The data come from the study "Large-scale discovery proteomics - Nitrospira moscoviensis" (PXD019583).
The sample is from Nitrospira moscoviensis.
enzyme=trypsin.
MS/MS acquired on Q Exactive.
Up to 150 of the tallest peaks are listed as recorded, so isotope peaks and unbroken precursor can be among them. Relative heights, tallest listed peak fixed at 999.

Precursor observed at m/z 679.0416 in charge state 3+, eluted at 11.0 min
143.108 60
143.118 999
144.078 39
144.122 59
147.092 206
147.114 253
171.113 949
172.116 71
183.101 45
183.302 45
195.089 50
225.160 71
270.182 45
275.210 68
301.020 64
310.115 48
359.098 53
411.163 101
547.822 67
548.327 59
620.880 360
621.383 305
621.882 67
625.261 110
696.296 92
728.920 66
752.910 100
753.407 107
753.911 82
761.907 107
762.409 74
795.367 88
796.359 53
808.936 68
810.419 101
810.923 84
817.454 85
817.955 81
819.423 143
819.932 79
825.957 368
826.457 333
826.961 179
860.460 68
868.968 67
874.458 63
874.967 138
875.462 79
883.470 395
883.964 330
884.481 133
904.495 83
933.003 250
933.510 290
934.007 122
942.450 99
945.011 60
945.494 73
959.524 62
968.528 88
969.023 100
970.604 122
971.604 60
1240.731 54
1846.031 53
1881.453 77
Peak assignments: a2 (143.118), a2+i (144.122), y1 (147.114), b2 (171.113), b2+i (172.116), internal GH (195.089), b3 (270.182), y2 (275.210), internal DGH (310.115), internal DGHT (411.163), y10²⁺ (620.880), y10²⁺+i (621.383), y10²⁺+2i (621.882), y12²⁺ (728.920), b8 (795.367), y14-NH3²⁺ (817.454), y14-NH3²⁺+i (817.955), y14²⁺ (825.957), y14²⁺+i (826.457), y14²⁺+2i (826.961), y15-H2O²⁺ (874.458), y15-NH3²⁺ (874.967), y15-NH3²⁺+i (875.462), y15²⁺ (883.470), y15²⁺+i (883.964), y16²⁺ (933.003), y16²⁺+i (933.510), y16²⁺+2i (934.007), b17²⁺ (945.011), y17-H2O²⁺ (959.524), y17²⁺ (968.528), y17²⁺+i (969.023), y8 (970.604), y8+i (971.604), y10 (1240.731)
Match: VAVDGHTDNRPIRSELKK
Conf.: almost certain, 99%
Modified residues: none
Molecular formula: C86H147N29O28
Monoisotopic mass: 2034.0970 Da
Bond coverage: 9 of 17
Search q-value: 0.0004
Protein: Putative Outer membrane protein, OmpA/MotB family (NITMOv2_0198, A0A0K2G6R5)
Location: 338-355
Observed mass: 2034.103 Da
Stretches of unproven order: G5-H6, T7-D8, N9-R10, P11-L16